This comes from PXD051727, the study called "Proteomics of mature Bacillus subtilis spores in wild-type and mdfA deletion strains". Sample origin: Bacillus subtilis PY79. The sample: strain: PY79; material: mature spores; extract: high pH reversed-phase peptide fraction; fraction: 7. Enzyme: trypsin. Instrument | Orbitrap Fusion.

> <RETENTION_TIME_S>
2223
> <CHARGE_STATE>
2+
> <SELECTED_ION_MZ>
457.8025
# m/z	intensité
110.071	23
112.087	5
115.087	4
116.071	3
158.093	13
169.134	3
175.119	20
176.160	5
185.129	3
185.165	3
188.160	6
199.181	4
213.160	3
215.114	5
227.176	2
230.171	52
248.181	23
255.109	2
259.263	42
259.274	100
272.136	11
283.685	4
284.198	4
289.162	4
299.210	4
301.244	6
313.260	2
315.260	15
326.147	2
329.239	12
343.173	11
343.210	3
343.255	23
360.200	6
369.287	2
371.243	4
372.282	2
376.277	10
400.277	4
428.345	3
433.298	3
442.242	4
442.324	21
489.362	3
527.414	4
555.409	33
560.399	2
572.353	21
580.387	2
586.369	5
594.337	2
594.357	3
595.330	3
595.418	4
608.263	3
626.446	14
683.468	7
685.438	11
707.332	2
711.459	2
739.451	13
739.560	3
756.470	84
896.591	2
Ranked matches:
#1 [TMT6plex]-IIVAGGR: 0.95
Mods: a TMT 6/10/11-plex tag on the N-terminus; Formula: C38[13C]4H76N11[15N]O10; Share of listed intensity explained: 36%; From protein: Electron transfer flavoprotein subunit alpha (etfA, P94551); Order not shown by the fragments: I2-V3
Peak identities:
y1 175.119
y3 289.162
y4 360.200
y6 572.353
b1 343.255
b3 555.409
b4 626.446
b5 683.468
y1-NH3 158.093
y2-NH3 215.114
y3-NH3 272.136
y4-NH3 343.173
y5-NH3 442.242
a1 315.260
a2 428.345
a3 527.414
int(IVA) 284.198
imm R-NH3 112.087
cleaved tag 230.171